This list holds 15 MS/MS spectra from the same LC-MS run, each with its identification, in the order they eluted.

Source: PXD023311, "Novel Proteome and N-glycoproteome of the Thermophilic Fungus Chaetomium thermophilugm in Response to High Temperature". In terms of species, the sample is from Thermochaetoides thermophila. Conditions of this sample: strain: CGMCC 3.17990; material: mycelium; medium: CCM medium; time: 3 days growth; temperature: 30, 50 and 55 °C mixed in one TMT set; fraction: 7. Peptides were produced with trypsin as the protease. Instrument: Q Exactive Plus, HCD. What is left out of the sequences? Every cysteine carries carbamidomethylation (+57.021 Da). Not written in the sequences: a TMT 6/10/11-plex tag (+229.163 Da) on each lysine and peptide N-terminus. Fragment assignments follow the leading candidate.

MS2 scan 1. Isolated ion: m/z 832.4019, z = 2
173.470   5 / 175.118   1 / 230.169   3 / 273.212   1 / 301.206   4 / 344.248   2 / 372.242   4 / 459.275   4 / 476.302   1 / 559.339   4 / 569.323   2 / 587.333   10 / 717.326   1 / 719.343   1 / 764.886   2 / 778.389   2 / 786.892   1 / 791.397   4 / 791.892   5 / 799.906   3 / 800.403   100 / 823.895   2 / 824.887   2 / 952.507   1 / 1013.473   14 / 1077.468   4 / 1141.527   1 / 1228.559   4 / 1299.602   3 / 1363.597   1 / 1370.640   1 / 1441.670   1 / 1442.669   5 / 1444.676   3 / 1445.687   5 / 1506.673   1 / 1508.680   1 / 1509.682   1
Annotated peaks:
175.12: y1
719.34: y8
1077.47: y12
1363.60: y15
301.21: b1
372.24: b2
459.28: b3
587.33: b4
1013.47: y12-CH4SO
1141.53: y13-CH4SO
1228.56: y14-CH4SO
1299.60: y15-CH4SO
569.32: b4-H2O
952.51: b9-CH4SO
273.21: a1
344.25: a2
559.34: a4
800.40: parent-CH4SO++
823.90: parent-NH3++
230.17: intact tag
Candidate: AASQPGGM[+15.9949]AAGSSGNR
Est. probability: 90%
Modifications: oxidation on M8
Explained intensity: 78%
Cleavages seen: 6 of 15
Observed mass: 1662.789 Da
Residues the ladder does not order: P5-M8, A9-N15

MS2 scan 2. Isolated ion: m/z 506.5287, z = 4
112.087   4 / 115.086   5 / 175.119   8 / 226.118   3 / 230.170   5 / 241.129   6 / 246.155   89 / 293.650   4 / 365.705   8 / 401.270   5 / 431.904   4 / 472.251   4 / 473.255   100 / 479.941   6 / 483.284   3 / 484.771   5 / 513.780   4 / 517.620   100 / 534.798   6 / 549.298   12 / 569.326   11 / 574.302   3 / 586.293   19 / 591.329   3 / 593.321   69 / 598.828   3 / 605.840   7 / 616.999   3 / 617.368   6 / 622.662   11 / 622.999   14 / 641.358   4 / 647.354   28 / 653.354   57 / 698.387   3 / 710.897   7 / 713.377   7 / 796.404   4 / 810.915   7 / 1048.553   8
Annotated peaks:
175.12: y1
246.16: y2
586.29: y5
293.65: y5++
534.80: y10++
598.83: y11++
647.35: y12++
431.90: y12+++
517.62: y14+++
473.26: b3
574.30: b4
365.71: b5++
513.78: b8++
549.30: b9++
605.84: b10++
641.36: b11++
479.94: b12+++
593.32: b15+++
617.00: b16+++
796.40: y7-NH3
713.38: b5-NH3
710.90: b12-NH3++
226.12: internal-PQ
112.09: immonium R-NH3
230.17: intact tag
Candidate: AGDTRPQAAIARPQDAR
Est. probability: 99%
Modifications: only the fixed ones
Explained intensity: 77%
Cleavages seen: 12 of 16
Observed mass: 2022.086 Da
Residues the ladder does not order: A1-D3, P13-D15

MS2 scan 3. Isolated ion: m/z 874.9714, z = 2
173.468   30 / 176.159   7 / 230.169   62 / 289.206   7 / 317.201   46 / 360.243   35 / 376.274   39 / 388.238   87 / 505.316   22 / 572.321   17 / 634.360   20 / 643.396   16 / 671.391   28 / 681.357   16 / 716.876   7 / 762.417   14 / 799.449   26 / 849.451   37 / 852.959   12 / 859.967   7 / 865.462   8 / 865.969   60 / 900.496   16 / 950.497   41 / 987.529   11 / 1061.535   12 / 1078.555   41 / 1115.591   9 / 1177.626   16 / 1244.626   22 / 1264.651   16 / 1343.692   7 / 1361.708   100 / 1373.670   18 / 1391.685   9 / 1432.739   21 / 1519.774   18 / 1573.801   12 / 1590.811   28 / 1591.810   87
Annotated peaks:
376.27: y1
505.32: y2
634.36: y3
762.42: y4
849.45: y5
950.50: y6
1078.56: y7
1177.63: y8
1264.65: y9
1361.71: y10
681.36: y10++
1432.74: y11
716.88: y11++
317.20: b1
388.24: b2
572.32: b4
671.39: b5
799.45: b6
900.50: b7
987.53: b8
1115.59: b9
1244.63: b10
1373.67: b11
1061.54: y7-NH3
1343.69: y10-H2O
289.21: a1
360.24: a2
643.40: a5
865.97: parent-H2O++
230.17: intact tag
Candidate: SAPSVQTSQEEK
Est. probability: 99%
Modifications: only the fixed ones
Explained intensity: 80%
Cleavages seen: 11 of 11
Observed mass: 1747.928 Da
Residues the ladder does not order: none

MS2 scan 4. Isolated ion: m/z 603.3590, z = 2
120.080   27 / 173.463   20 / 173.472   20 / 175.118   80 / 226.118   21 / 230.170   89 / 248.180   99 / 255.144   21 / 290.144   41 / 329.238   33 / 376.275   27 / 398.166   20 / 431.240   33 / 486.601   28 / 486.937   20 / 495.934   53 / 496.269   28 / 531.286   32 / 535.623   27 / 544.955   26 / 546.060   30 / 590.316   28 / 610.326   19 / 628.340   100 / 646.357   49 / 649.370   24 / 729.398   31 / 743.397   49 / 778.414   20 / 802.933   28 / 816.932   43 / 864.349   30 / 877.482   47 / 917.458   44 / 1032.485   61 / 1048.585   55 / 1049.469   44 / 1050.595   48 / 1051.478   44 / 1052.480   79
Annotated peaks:
376.28: y1
649.37: y4
778.41: y5
877.48: y6
329.24: b1
230.17: intact tag
Candidate: VVEGSEK
Est. probability: 90%
Modifications: only the fixed ones
Explained intensity: 15%
Cleavages seen: 4 of 6
Observed mass: 1204.703 Da
Residues the ladder does not order: G4-E6
Apparently also in the isolation window: LCSPTEDR [z=2] - y1 175.12, y2 290.14, b3 590.32, y7 864.35, b6 917.46, b7 1032.49

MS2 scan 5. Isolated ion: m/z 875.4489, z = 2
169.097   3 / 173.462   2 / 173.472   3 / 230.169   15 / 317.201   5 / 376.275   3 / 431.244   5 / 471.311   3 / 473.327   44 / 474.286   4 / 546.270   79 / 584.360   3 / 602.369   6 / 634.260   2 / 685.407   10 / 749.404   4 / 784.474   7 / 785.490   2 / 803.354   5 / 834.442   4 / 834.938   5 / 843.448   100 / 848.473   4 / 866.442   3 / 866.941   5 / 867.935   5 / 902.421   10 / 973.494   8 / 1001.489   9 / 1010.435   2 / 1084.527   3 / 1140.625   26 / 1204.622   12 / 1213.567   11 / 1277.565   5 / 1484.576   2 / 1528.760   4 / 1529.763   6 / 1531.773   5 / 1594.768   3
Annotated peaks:
376.28: y1
473.33: y2
602.37: y3
749.40: y4
848.47: y5
1204.62: y8
317.20: b1
431.24: b2
546.27: b3
803.35: b5
902.42: b6
1001.49: b7
1277.57: b9
584.36: y3-H2O
685.41: y4-CH4SO
784.47: y5-CH4SO
1140.63: y8-CH4SO
1084.53: b8-CH4SO
1213.57: b9-CH4SO
973.49: a7
843.45: parent-CH4SO++
866.44: parent-H2O++
866.94: parent-NH3++
230.17: intact tag
Candidate: SNDPCVVM[+15.9949]EPK
Est. probability: 99%
Modifications: oxidation on M8
Explained intensity: 87%
Cleavages seen: 9 of 10
Observed mass: 1748.883 Da
Residues the ladder does not order: P4-C5

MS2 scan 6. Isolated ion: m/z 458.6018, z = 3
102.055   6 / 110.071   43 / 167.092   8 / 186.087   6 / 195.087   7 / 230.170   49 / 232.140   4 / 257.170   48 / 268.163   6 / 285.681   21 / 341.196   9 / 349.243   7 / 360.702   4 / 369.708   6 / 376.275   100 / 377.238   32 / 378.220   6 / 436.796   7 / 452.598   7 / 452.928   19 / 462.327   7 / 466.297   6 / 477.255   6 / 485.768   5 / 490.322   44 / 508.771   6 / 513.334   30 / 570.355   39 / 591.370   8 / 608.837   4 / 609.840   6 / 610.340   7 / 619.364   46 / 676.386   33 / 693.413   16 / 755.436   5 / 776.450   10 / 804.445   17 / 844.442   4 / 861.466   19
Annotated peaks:
376.28: y1
513.33: y2
257.17: y2++
570.36: y3
285.68: y3++
755.44: y5
378.22: y5++
377.24: b1
490.32: b2
619.36: b3
676.39: b4
804.45: b5
861.47: b6
341.20: y4-NH3++
369.71: y5-NH3++
844.44: b6-NH3
349.24: a1
462.33: a2
591.37: a3
776.45: a5
452.60: parent-H2O+++
452.93: parent-NH3+++
167.09: internal-GH-CO
186.09: internal-GQ
195.09: internal-GH
102.06: immonium E
110.07: immonium H
230.17: intact tag
Candidate: FLEGQGHK
Est. probability: 99%
Modifications: only the fixed ones
Explained intensity: 89%
Cleavages seen: 7 of 7
Observed mass: 1372.784 Da
Residues the ladder does not order: none

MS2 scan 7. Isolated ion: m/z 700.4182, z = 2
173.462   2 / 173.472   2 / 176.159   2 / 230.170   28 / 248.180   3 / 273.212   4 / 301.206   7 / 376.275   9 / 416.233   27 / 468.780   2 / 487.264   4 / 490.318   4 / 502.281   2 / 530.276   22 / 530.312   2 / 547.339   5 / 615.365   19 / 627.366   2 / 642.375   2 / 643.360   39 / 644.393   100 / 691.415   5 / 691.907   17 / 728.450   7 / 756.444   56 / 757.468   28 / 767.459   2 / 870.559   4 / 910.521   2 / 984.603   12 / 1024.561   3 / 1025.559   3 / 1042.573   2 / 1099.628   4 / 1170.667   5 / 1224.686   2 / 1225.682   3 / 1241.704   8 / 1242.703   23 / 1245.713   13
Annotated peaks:
376.28: y1
490.32: y2
547.34: y3
644.39: y4
757.47: y5
870.56: y6
984.60: y7
1099.63: y8
301.21: b1
416.23: b2
530.28: b3
643.36: b4
756.44: b5
910.52: b7
1024.56: b8
530.31: y3-NH3
627.37: y4-NH3
273.21: a1
502.28: a3
615.37: a4
728.45: a5
691.42: parent-H2O++
691.91: parent-NH3++
230.17: intact tag
1025.56: b8 isotope
Candidate: ADNILPGNK
Est. probability: 99%
Modifications: only the fixed ones
Explained intensity: 85%
Cleavages seen: 8 of 8
Observed mass: 1398.822 Da
Residues the ladder does not order: none

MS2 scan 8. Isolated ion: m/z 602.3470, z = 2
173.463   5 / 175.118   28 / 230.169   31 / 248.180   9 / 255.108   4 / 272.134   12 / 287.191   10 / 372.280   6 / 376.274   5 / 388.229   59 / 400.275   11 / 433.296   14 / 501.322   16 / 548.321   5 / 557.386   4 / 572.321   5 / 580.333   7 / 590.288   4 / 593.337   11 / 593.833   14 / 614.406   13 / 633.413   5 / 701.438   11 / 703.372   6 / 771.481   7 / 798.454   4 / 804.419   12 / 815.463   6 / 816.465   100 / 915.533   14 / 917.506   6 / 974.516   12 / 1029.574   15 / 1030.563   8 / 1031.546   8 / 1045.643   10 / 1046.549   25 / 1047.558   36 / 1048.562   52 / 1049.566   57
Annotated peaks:
175.12: y1
388.23: y3
590.29: y5
703.37: y6
804.42: y7
917.51: y8
287.19: b1
400.28: b2
501.32: b3
614.41: b4
701.44: b5
816.47: b6
915.53: b7
1029.57: b8
272.13: y2-NH3
798.45: b6-H2O
372.28: a2
593.34: parent-H2O++
593.83: parent-NH3++
230.17: intact tag
Candidate: GLTLSDVNR
Est. probability: 99%
Modifications: only the fixed ones
Explained intensity: 57%
Cleavages seen: 8 of 8
Observed mass: 1202.679 Da
Residues the ladder does not order: none

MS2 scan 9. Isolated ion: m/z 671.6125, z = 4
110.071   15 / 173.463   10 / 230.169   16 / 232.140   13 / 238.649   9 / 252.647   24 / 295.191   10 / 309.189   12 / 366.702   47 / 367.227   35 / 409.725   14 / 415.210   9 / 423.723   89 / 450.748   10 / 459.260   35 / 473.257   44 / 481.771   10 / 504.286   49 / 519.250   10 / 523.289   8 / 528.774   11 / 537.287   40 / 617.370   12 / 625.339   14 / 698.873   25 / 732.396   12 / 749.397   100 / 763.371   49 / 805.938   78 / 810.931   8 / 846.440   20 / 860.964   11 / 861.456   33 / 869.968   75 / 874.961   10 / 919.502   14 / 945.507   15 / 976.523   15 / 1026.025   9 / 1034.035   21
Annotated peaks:
232.14: y2
519.25: y5
763.37: y7
625.34: y9++
698.87: y10++
749.40: y11++
805.94: y12++
869.97: y13++
919.50: y14++
976.52: y15++
1034.04: y16++
367.23: b1
504.29: b2
252.65: b2++
617.37: b3
309.19: b3++
732.40: b4
366.70: b4++
846.44: b5
423.72: b5++
945.51: b6
473.26: b6++
537.29: b7++
860.96: y13-H2O++
861.46: y13-NH3++
415.21: b5-NH3++
528.77: b7-NH3++
110.07: immonium H
230.17: intact tag
Candidate: HHIDNVQITFKEPFGTEGR
Est. probability: 99%
Modifications: only the fixed ones
Explained intensity: 87%
Cleavages seen: 13 of 18
Observed mass: 2682.421 Da
Residues the ladder does not order: K11-E12, P13-F14, G15-E17, G18-R19

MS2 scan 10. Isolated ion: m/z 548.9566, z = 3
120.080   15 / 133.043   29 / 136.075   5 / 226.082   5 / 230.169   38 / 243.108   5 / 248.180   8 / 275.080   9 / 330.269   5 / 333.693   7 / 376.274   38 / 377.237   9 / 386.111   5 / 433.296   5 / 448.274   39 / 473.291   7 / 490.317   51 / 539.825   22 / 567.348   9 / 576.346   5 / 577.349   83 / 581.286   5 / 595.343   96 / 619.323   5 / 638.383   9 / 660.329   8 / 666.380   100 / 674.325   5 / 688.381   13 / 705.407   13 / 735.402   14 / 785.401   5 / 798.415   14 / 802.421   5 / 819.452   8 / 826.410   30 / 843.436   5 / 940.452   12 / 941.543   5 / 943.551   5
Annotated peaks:
376.27: y1
490.32: y2
577.35: y3
705.41: y4
819.45: y5
377.24: b1
448.27: b2
595.34: b3
666.38: b4
826.41: b5
940.45: b6
473.29: y2-NH3
688.38: y4-NH3
802.42: y5-NH3
567.35: a3
638.38: a4
798.42: a5
243.11: internal-NQ
275.08: internal-CN
120.08: immonium F
133.04: immonium C(cam)
230.17: intact tag
Candidate: FAFACNQSNK
Est. probability: 99%
Modifications: only the fixed ones
Explained intensity: 84%
Cleavages seen: 9 of 9
Observed mass: 1643.848 Da
Residues the ladder does not order: none

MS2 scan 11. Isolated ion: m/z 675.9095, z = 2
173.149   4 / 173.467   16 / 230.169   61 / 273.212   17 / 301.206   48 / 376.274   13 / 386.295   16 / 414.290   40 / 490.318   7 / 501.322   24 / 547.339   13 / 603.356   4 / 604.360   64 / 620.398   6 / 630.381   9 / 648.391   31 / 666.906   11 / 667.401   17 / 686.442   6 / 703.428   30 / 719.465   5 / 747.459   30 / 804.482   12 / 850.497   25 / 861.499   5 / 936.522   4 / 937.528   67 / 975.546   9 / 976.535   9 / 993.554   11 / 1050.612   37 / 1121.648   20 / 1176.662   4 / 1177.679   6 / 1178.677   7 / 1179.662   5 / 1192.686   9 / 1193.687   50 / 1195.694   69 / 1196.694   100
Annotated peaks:
376.27: y1
490.32: y2
547.34: y3
604.36: y4
703.43: y5
850.50: y6
937.53: y7
1050.61: y8
301.21: b1
414.29: b2
501.32: b3
648.39: b4
747.46: b5
804.48: b6
861.50: b7
975.55: b8
630.38: b4-H2O
273.21: a1
386.30: a2
620.40: a4
719.47: a5
666.91: parent-H2O++
667.40: parent-NH3++
230.17: intact tag
Candidate: AISFVGGNK
Est. probability: 99%
Modifications: only the fixed ones
Explained intensity: 65%
Cleavages seen: 8 of 8
Observed mass: 1349.804 Da
Residues the ladder does not order: none

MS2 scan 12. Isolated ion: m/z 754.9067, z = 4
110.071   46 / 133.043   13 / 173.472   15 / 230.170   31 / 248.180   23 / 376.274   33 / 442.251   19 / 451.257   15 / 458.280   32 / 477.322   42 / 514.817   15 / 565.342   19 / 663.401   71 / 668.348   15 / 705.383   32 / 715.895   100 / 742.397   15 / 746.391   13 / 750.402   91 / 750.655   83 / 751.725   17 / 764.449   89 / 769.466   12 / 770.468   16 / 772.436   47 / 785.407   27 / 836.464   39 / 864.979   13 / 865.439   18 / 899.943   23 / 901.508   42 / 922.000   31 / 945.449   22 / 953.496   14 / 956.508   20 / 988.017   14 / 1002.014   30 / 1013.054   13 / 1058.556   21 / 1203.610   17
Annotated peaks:
376.27: y1
477.32: y2
663.40: y3
764.45: y4
901.51: y5
451.26: y5++
514.82: b5++
565.34: b6++
715.90: b8++
772.44: b9++
836.46: b10++
864.98: b11++
922.00: b12++
1002.01: b13++
1058.56: b14++
751.73: b15+++
785.41: b16+++
442.25: y5-H2O++
750.40: parent-H2O++++
750.66: parent-NH3++++
110.07: immonium H
133.04: immonium C(cam)
230.17: intact tag
Candidate: AKPLCTWDIQGNCLHTWTK
Est. probability: 99%
Modifications: only the fixed ones
Explained intensity: 75%
Cleavages seen: 13 of 18
Observed mass: 3015.598 Da
Residues the ladder does not order: A1-C5, W7-D8

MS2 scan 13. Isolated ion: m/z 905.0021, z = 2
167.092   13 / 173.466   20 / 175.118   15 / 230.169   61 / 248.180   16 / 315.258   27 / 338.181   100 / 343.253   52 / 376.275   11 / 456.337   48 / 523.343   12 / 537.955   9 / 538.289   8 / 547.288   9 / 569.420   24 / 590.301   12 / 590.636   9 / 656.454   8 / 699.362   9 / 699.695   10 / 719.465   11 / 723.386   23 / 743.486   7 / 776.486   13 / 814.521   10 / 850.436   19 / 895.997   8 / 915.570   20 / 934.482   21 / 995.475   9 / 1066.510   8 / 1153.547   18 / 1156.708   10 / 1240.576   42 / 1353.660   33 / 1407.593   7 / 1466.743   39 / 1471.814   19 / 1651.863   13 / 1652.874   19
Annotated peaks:
175.12: y1
338.18: y2
995.48: y8
1066.51: y9
1153.55: y10
1240.58: y11
1353.66: y12
1466.74: y13
343.25: b1
456.34: b2
569.42: b3
656.45: b4
743.49: b5
814.52: b6
915.57: b7
1156.71: b9
1471.81: b12
315.26: a1
896.00: parent-H2O++
230.17: intact tag
Candidate: IIISSATLQAEDYR
Est. probability: 99%
Modifications: only the fixed ones
Explained intensity: 68%
Cleavages seen: 10 of 13
Observed mass: 1807.990 Da
Residues the ladder does not order: L8-Q9, A10-D12

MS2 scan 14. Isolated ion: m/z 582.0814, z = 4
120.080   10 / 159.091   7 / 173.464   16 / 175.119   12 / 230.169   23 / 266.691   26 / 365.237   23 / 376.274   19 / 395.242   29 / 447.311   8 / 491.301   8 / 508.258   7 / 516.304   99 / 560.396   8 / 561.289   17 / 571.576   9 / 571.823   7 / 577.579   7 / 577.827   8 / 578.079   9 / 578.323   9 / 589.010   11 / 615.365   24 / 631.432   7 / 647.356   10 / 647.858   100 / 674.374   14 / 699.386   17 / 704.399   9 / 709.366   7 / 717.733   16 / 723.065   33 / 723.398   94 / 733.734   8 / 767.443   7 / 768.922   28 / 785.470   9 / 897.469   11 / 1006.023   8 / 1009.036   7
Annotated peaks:
376.27: y1
447.31: y2
560.40: y3
631.43: y4
615.37: b4
785.47: b6
577.58: parent-H2O++++
577.83: parent-NH3++++
120.08: immonium F
230.17: intact tag
578.08: parent-NH3++++ isotope
Candidate: INTGIGFLDHM[+15.9949]LHALAK
Est. probability: 90%
Modifications: oxidation on M11
Explained intensity: 17%
Cleavages seen: 6 of 16
Observed mass: 2324.296 Da
Residues the ladder does not order: I1-G4, I5-G6, F7-H13

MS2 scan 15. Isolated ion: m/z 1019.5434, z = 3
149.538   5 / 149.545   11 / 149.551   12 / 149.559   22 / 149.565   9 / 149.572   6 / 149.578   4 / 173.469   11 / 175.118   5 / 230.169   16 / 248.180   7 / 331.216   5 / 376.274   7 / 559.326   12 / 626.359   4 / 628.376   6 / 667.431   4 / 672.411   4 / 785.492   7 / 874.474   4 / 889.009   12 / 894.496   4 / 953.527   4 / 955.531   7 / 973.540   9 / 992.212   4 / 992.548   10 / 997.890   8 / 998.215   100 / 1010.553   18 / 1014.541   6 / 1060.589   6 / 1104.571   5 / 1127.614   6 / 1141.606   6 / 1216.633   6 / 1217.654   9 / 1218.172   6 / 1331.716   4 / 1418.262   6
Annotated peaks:
175.12: y1
628.38: y6
331.22: b1
559.33: b3
672.41: b4
785.49: b5
889.01: b12++
1010.55: b14++
1141.61: b16++
874.47: y8-CH4SO
973.54: y9-CH4SO
1216.63: y11-CH4SO
998.22: parent-CH4SO+++
230.17: intact tag
Candidate: TLDLLFSGEVKDQDVYM[+15.9949]PVSGLR
Est. probability: 90%
Modifications: oxidation on M17
Explained intensity: 53%
Cleavages seen: 9 of 22
Observed mass: 3055.608 Da
Residues the ladder does not order: L2-D3, F6-D12, Q13-D14, V15-Y16, P18-L22